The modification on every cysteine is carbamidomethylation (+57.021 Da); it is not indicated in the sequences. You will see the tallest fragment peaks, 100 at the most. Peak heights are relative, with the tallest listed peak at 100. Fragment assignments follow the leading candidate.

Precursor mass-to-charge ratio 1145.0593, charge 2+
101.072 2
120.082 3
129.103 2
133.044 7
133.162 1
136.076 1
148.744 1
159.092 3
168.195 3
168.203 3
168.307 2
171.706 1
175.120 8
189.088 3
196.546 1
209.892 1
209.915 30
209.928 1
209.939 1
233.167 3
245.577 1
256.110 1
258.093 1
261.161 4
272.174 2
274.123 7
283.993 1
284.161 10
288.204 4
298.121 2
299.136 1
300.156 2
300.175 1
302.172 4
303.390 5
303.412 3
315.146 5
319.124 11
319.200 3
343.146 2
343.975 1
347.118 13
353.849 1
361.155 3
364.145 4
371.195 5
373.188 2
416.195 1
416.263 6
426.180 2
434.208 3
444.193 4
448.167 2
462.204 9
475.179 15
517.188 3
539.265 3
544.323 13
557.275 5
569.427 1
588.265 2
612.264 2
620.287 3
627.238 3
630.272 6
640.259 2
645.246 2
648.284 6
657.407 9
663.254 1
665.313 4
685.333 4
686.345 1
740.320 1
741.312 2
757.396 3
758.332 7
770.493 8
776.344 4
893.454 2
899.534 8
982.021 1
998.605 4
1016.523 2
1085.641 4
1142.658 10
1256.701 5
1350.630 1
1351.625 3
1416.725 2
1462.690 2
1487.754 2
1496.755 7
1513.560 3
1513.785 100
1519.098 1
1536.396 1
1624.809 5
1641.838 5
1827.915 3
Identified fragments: 175.120 [y1+] | 288.204 [y2+] | 416.263 [y3+] | 544.323 [y4+] | 657.407 [y5+] | 770.493 [y6+] | 899.534 [y7+] | 998.605 [y8+] | 1085.641 [y9+] | 1142.658 [y10+] | 1256.701 [y11+] | 1416.725 [y12+] | 1513.785 [y13+] | 757.396 [y13++] | 1641.838 [y14+] | 1827.915 [y15+] | 189.088 [b2+] | 302.172 [b3+] | 462.204 [b4+] | 648.284 [b5+] | 776.344 [b6+] | 1496.755 [y13-NH3+] | 1624.809 [y14-NH3+] | 284.161 [b3-H2O+] | 444.193 [b4-H2O+] | 630.272 [b5-H2O+] | 758.332 [b6-H2O+] | 434.208 [a4+] | 620.287 [a5+] | 258.093 [int(PC)] | 274.123 [int(IC)] | 315.146 [int(WQ)] | 319.124 [int(CW-CO)] | 343.146 [int(SIC-H2O)] | 347.118 [int(CW)] | 361.155 [int(SIC)] | 475.179 [int(CWQ)] | 588.265 [int(ICWQ)] | 101.072 [imm. Q] | 133.044 [imm. C(cam)] | 159.092 [imm. W]
Candidate peptides:
1. TSICWQPCNGSVELLQQLR, probability 90%
Modifications: only the fixed ones; Formula: C97H157N29O31S2; Calculated monoisotopic mass: 2288.1042 Da; Mass error: -0.1 ppm; Share of listed intensity explained: 68%; Species: Drosophila melanogaster; Measured neutral mass: 2288.104 Da; Order taken from the database: T1-S2

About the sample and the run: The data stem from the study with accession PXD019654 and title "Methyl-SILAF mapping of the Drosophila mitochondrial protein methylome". Organism of origin: Drosophila melanogaster. Peptides were produced with trypsin as the protease. Fragmentation mode: HCD.